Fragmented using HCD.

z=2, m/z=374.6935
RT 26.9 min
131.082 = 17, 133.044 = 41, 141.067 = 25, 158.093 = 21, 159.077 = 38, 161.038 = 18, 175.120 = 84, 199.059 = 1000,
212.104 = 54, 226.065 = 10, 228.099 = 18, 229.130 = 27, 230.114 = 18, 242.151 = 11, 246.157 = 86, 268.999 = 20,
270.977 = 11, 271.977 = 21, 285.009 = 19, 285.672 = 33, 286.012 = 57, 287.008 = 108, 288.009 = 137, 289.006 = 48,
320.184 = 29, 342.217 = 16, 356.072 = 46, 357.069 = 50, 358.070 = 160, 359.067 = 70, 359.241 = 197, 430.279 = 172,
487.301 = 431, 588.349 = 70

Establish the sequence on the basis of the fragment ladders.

Precursor m/z = 374.6935, charge = 2+, neutral mass = 747.372 Da.

In the y series, reading runs from the C-terminus and begins at water plus a proton (19.018):
y1 175.120: +156.102 = R
y2 246.157: +71.037 = A
y3 359.241: +113.084 = L/I
y4 430.279: +71.038 = A
y5 487.301: +57.022 = G
y6 588.349: +101.048 = T
Step from the last y ion to MH+: 160.03 = C(+57.02)

Record: peptide C(cam)TGALAR, matched; mass 747.370 Da, calculated. The mass differences alone cannot distinguish L from I.

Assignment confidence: 99%
Fragment matches: [(133.04, "a1+"), (158.09, "y1-NH3+"), (175.12, "y1+"), (212.10, "internal TGA-H2O"), (229.13, "y2-NH3+"), (230.11, "internal TGA"), (242.15, "internal GAL"), (246.16, "y2+"), (285.67, "y6-H2O++"), (342.22, "y3-NH3+"), (359.24, "y3+"), (430.28, "y4+"), (487.30, "y5+"), (588.35, "y6+")]